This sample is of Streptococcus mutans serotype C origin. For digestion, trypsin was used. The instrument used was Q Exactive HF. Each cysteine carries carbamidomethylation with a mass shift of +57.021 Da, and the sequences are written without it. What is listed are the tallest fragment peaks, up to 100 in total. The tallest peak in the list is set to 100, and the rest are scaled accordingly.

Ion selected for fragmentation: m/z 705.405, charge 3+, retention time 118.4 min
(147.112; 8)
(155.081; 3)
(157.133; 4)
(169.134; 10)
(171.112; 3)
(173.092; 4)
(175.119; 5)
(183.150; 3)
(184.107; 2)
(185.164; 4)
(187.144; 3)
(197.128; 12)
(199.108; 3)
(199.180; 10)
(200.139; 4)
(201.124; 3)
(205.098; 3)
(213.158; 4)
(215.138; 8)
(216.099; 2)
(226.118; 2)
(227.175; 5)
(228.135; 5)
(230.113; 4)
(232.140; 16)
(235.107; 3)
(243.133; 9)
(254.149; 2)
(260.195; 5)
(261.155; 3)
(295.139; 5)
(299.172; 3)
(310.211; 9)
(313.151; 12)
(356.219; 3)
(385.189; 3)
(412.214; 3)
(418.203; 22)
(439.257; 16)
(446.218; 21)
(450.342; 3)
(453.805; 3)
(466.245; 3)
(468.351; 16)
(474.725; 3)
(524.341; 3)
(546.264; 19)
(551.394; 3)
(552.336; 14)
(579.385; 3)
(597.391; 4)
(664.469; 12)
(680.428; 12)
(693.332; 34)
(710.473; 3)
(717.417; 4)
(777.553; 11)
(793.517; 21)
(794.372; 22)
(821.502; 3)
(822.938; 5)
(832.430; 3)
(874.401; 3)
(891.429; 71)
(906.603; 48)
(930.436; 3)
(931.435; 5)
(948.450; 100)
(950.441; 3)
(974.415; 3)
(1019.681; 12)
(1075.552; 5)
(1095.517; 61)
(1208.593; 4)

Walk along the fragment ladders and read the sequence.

Since the precursor at m/z 705.405 has charge 3+, its neutral mass is 2113.193 Da.

y-ion ladder, read starting at the C-terminus, from H2O plus a proton (19.018):
y1 175.119: +156.101 = R
y2 232.140: +57.021 = G
y(n) 418.203: +186.063 = tentatively W, or A + D, or E + G, order unknown
y(n) 546.264: +128.061 = Q
y(n) 693.332: +147.068 = F
y(n) 794.372: +101.040 = T
y(n) 891.429: +97.057 = P
y(n) 948.450: +57.021 = G
y(n) 1095.517: +147.067 = F
y(n) 1208.593: +113.076 = L/I
From the last y ion up to MH+: 905.61 = a stretch of undetermined residues

b ladder as read from the N-terminus, with a proton (1.007) as the base:
b2 227.175: +226.168 = perhaps L/I + L/I
b4 468.351: +241.176 = tentatively K + L/I, order unknown
b6 664.469: +196.118 = tentatively P + V, order unknown
b7 777.553: +113.084 = L/I
b8 906.603: +129.050 = E
b9 1019.681: +113.078 = L/I

From these steps alone: (226.168 Da)(241.176 Da)(196.118 Da)LELFGPTFQ(186.063 Da)GR. Read L as L or I.

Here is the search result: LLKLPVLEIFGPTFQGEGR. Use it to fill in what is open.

226.168 Da is LL, whose residues add up to 226.168.
241.176 Da is KL, whose residues add up to 241.179.
196.118 Da is PV, whose residues add up to 196.121.
186.063 Da is GE, whose residues add up to 186.064.
Calculated mass 2113.194 Da; observed 2113.193 Da.

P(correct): 0.99
Assigned peaks:
ion	m/z
internal GP	155.08
b3-H2O++	169.13
internal PT-CO	171.11
y1+	175.12
internal VL-CO	185.16
internal PV	197.13
internal PT	199.11
a2+	199.18
internal FG	205.10
internal VL	213.16
internal LE-CO	215.14
b2+	227.18
y2+	232.14
internal LE	243.13
internal LPV	310.21
internal LEI	356.22
y4+	418.20
internal PVLE	439.26
y8++	446.22
b4-H2O+	450.34
b8++	453.81
b4+	468.35
y9++	474.73
y5+	546.26
internal PVLEI	552.34
b6+	664.47
y6+	693.33
b7+	777.55
y7+	794.37
y8-NH3+	874.40
y8+	891.43
b8+	906.60
y9-H2O+	930.44
y9-NH3+	931.44
y9+	948.45
b9+	1019.68
y10+	1095.52
y11+	1208.59